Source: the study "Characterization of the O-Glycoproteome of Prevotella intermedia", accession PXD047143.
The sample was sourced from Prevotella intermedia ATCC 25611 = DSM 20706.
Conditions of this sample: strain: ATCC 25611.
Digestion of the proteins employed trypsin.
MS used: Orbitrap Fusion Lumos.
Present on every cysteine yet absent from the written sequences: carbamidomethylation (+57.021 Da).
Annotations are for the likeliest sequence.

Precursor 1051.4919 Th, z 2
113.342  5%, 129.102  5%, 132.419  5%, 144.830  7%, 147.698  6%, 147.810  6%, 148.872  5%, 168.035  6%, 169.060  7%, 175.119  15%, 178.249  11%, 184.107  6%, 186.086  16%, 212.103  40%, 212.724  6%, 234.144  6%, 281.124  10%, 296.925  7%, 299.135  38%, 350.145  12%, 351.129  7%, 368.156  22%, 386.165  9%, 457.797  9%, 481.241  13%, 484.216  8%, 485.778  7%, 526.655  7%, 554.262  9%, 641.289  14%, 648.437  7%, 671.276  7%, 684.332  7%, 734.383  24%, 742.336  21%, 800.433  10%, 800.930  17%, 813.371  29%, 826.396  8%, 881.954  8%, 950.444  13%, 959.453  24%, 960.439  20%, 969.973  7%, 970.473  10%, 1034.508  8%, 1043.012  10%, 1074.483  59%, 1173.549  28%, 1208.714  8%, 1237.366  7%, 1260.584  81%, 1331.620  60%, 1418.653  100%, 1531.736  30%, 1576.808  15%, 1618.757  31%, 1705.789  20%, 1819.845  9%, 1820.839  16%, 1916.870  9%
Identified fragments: 175.119 y1 +R, 554.262 y4 +SYE, 641.289 y5 +S, 742.336 y6 +T, 813.371 y7 +A, 960.439 y8 +F, 1074.483 y9 +N, 1173.549 y10 +V, 1260.584 y11 +S, 1331.620 y12 +A, 1418.653 y13 +S, 1531.736 y14 +L, 1618.757 y15 +S, 1705.789 y16 +S, 1819.845 y17 +N, 186.086 b2 +AN, 484.216 b5 +PNS, 684.332 b7 +SL, 950.444 y18-NH3++, 169.060 b2-NH3, 184.107 internal-NP-CO, 212.103 internal-NP, 281.124 internal-PNS-H2O, 299.135 internal-PNS, 386.165 internal-PNSS, 1820.839 y17 M+1
Candidate peptides:
  ANPNSSLSASVNFATSSYER	0.99
Chemical formula: C88H136N26O34
Mass error: -0.9 ppm
Matched intensity: 68%
Backbone bonds with an ion: 16 of 19
Neutral mass: 2100.969 Da